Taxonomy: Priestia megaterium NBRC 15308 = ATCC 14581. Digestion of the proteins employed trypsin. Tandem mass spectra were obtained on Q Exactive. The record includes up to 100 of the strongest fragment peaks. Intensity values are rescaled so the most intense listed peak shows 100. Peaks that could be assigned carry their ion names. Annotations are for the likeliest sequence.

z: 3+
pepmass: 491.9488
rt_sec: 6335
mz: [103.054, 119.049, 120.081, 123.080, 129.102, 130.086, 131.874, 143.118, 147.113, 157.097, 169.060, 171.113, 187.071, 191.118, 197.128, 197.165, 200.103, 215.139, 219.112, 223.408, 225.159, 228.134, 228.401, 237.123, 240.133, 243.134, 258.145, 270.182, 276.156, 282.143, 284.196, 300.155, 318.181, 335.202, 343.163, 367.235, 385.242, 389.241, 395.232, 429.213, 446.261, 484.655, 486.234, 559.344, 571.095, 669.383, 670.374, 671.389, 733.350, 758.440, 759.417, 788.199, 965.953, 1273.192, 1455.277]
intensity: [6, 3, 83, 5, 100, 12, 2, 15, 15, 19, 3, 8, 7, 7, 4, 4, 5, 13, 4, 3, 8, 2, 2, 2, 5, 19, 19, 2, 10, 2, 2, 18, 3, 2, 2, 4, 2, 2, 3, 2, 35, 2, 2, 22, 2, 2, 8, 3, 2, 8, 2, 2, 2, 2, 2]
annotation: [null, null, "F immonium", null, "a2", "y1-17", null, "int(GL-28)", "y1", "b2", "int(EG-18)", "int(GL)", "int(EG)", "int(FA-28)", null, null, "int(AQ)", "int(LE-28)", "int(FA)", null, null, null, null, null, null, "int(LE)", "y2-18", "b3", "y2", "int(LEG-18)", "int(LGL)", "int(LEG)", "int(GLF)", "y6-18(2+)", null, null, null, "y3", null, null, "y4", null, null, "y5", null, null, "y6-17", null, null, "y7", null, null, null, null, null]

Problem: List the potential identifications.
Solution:
  GVLEGLFAQLGLEK, 99%

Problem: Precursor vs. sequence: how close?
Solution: We calculate m/z 491.9486, so the error is +0.5 ppm.